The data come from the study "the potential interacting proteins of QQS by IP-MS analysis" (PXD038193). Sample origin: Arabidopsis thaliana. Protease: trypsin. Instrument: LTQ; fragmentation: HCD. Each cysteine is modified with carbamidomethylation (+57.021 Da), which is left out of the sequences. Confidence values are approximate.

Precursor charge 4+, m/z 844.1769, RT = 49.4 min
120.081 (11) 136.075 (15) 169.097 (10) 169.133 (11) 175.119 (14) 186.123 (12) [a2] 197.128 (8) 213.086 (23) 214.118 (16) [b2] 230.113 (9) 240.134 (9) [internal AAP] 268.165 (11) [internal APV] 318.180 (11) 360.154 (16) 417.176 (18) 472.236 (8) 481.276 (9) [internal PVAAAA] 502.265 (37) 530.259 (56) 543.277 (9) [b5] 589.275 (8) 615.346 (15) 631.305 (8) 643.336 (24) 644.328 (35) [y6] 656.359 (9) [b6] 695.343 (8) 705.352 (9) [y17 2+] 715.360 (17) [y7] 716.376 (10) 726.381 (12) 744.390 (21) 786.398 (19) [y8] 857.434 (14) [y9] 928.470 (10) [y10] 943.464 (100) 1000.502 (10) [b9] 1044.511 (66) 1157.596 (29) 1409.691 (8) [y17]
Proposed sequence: NVTDLIMNVGAGGGGGAPVAAAAPAAGGGAAAAAPAAEEK
Confidence: strong, 90%
Modifications: none | Elemental formula: C142H233N43O50S | Mass error: +1.6 ppm | Share of listed intensity explained: 26% | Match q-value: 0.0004